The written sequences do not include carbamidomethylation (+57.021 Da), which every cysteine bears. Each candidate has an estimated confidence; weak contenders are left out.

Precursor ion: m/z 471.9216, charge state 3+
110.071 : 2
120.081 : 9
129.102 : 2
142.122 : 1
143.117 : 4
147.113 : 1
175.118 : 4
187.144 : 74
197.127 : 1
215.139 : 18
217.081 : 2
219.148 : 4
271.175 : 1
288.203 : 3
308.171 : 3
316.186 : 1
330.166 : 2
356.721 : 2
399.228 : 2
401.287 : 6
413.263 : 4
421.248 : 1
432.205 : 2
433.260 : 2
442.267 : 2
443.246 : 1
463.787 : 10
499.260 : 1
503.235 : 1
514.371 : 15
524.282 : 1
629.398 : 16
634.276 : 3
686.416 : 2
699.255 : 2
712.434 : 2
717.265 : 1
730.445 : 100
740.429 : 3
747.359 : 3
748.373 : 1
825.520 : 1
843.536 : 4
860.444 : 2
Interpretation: FVLGHLLMAPCR
Estimated probability: 0.90
Modifications: only the fixed ones
Backbone bonds with an ion: 7 of 11
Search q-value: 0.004
From protein: Active breakpoint cluster region-related protein (Abr, A0A8I6A3Q6)
Neutral mass: 1412.743 Da
Order not fixed by the main ion series: F1-G4, P10-C11
Labelled peaks: 120.081 F immonium, 175.118 y1, 219.148 a2, 634.276 y5, 747.359 y6, 860.444 y7, 110.071 H immonium, 432.205 y3, 503.235 y4, 499.260 y8²⁺
Another precursor seems to contribute: TLTDLLLR [z=2] - 215.139 b2, 288.203 y2, 316.186 b3, 401.287 y3, 514.371 y4, 629.398 y5, 730.445 y6

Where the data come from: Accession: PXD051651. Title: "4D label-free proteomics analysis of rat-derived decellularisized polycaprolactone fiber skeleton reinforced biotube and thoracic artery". organism=Rattus norvegicus. Sample conditions: material: decellularized polycaprolactone fiber reinforced biotube. Digestion was done with trypsin. Run on Orbitrap Fusion, fragmented with HCD.